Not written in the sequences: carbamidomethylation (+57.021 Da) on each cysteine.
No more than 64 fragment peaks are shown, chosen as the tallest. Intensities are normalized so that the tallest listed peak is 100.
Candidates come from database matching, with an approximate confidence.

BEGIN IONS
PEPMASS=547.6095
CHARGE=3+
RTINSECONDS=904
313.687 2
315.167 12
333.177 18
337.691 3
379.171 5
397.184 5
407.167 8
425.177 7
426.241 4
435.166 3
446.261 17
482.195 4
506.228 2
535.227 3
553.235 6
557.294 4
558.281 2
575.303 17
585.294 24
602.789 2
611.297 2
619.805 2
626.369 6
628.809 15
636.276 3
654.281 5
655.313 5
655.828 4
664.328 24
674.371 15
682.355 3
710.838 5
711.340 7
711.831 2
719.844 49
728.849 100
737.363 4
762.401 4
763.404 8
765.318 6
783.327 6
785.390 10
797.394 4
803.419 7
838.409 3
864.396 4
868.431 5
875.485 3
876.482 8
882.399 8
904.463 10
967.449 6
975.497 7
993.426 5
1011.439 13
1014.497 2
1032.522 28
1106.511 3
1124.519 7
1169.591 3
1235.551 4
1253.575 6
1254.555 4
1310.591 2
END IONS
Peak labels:
315.167: y_3-H2O
333.177: y_3
337.691: y_6(2+)
425.177: int EASH
446.261: y_4
557.294: y_5-H2O
558.281: y_5-NH3
575.303: y_5
585.294: y_11(2+)
619.805: y_12-H2O(2+)
628.809: y_12(2+)
664.328: y_13(2+)
674.371: y_6
719.844: y_14-H2O(2+)
728.849: y_14(2+)
737.363: b_8
785.390: y_15(2+)
803.419: y_7
838.409: b_9
904.463: y_8
967.449: b_10
975.497: y_9
1032.522: y_10
1169.591: y_11
Assignment: AIEASHGATEVEIEGK
Match confidence: near certain, 99%
Competing matches: none
Modified residues: none
Theoretical neutral mass: 1639.8053 Da
Precursor error: +0.8 ppm
Cleavages seen: 13 of 15
From protein: Aminotransferase, class II (MXAN_3748, Q1D5Z3)
Organism: Myxococcus xanthus
Neutral mass: 1639.807 Da

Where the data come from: Organism: Myxococcus xanthus DK 1622. The sample: strain: DK1622 background; material: cells. Proteins were digested with trypsin. Note that the data were acquired on Orbitrap Exploris 480 with HCD fragmentation.